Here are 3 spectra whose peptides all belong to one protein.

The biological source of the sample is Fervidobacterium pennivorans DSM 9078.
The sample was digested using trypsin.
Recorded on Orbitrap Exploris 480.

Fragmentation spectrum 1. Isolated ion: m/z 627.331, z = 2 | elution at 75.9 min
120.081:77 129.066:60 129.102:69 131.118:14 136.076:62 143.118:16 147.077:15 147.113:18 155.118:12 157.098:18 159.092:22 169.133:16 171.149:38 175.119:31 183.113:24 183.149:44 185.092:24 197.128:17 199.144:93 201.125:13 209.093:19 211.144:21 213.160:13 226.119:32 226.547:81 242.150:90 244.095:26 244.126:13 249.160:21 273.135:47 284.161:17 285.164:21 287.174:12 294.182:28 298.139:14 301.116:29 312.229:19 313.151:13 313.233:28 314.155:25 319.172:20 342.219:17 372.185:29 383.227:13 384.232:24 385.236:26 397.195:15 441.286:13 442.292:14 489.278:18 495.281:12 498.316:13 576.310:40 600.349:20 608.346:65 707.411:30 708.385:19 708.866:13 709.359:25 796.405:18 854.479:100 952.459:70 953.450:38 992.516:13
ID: GADGVFVGSGIFK (prob. 0.99)
What each peak is: 147.113: y1+, 294.182: y2+, 608.346: y6+, 707.411: y7+, 854.479: y8+, 129.066: b2+, 244.095: b3+, 301.116: b4+, 129.102: y1-H2O+, 120.081: immonium F

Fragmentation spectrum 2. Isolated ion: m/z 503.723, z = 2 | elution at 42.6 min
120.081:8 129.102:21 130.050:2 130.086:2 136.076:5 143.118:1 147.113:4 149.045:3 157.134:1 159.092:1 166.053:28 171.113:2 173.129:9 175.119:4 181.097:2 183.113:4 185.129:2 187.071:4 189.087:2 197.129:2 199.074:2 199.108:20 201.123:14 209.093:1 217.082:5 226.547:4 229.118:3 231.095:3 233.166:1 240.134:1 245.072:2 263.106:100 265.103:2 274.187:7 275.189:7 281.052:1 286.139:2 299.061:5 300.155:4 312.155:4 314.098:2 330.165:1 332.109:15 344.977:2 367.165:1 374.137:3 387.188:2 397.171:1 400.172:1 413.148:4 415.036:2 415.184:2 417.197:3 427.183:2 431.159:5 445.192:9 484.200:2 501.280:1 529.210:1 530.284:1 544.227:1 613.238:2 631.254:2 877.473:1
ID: ISEDIGEPM(ox) (prob. 0.99)
What each peak is: 166.053: y1+, 263.106: y2+, 201.123: b2+, 330.165: b3+, 445.192: b4+, 199.108: y2-CH4SO+, 374.137: y3-H2O+, 431.159: y4-H2O+, 183.113: b2-H2O+, 312.155: b3-H2O+, 427.183: b4-H2O+, 173.129: a2+, 417.197: a4+, 143.118: IG-CO internal, 171.113: IG internal, 187.071: GE internal, 189.087: SE-CO internal, 217.082: SE internal, 229.118: DI internal, 286.139: DIG internal, 300.155: IGE internal, 314.098: SED-H2O internal, 332.109: SED internal, 415.184: EDIG internal

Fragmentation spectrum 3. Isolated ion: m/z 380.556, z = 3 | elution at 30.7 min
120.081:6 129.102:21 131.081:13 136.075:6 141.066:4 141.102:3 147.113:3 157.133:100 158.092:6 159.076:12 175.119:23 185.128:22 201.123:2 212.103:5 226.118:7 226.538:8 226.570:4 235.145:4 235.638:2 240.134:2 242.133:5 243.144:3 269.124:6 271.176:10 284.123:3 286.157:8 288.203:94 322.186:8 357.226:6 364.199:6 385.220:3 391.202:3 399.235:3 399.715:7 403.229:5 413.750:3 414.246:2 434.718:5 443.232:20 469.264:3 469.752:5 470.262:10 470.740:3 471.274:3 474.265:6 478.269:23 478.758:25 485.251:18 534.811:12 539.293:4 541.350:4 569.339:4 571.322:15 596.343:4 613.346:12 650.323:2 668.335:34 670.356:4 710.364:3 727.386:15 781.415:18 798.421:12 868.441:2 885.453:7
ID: ALERVPADIR (prob. 0.99)
What each peak is: 175.119: y1+, 288.203: y2+, 403.229: y3+, 474.265: y4+, 571.322: y5+, 413.750: y7++, 478.269: y8++, 534.811: y9++, 185.128: b2+, 235.638: b4++, 569.339: b5+, 158.092: y1-NH3+, 271.176: y2-NH3+, 385.220: y3-H2O+, 469.264: y8-H2O++, 469.752: y8-NH3++, 157.133: a2+, 284.123: PAD internal, 399.235: LER internal

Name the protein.
Pyridoxal 5'-phosphate synthase subunit PdxS (pdxS, H9UEX8).

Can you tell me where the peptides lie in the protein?
ALERVPADIR (43-52), GADGVFVGSGIFK (227-239), ISEDIGEPM (266-274).

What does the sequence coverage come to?
In residues: 32 of 291, or 11%.